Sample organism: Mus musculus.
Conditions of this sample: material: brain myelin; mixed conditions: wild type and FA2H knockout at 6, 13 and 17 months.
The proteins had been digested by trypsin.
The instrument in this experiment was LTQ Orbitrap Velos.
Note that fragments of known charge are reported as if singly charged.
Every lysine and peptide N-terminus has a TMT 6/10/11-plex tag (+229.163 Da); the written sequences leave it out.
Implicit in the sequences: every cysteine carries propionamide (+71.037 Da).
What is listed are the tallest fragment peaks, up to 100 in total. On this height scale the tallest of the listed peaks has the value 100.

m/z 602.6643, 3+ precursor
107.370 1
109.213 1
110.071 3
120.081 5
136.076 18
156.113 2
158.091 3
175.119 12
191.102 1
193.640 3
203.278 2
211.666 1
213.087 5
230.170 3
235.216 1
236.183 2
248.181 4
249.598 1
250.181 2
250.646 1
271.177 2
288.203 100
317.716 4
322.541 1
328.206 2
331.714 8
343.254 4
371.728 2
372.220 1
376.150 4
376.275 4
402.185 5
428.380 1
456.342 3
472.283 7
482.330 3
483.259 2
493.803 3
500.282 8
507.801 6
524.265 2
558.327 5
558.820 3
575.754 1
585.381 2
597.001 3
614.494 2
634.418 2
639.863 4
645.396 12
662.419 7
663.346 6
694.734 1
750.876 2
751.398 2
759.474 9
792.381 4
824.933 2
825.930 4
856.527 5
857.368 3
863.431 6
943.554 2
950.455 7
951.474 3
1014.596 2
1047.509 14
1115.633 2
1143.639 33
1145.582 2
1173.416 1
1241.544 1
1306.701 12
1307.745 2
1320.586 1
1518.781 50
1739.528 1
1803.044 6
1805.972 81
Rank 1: RLYPPSAEYPDLR (prob. 99%)
Modifications: only the fixed ones
Chemical formula: C80[13C]4H129N20[15N]O23
Error: +2.0 ppm
Explained intensity: 79%
Bonds covered: 11 of 12
Source protein: Creatine kinase U-type, mitochondrial (Ckmt1, P30275)
Organism: Mus musculus
Measured neutral mass: 1804.971 Da
Order not fixed by the main ion series: P10-D11
Explained peaks: 136.076: imm(Y); 158.091: y1-NH3; 175.119: y1; 193.640: b1++; 213.087: int PD; 230.170: tag ion; 250.181: b2++; 250.646: y4++; 271.177: y2-NH3; 288.203: y2; 331.714: b3++; 371.728: b4-NH3++; 376.150: int YPD; 472.283: b6++; 482.330: b2-NH3; 483.259: y4-NH3; 500.282: y4; 507.801: b7++; 524.265: y9++; 645.396: b3-NH3; 662.419: b3; 663.346: y5; 759.474: b4; 856.527: b5; 863.431: y7; 943.554: b6; 950.455: y8; 1014.596: b7; 1047.509: y9; 1143.639: b8; 1306.701: b9; 1518.781: b11; 1805.972: prec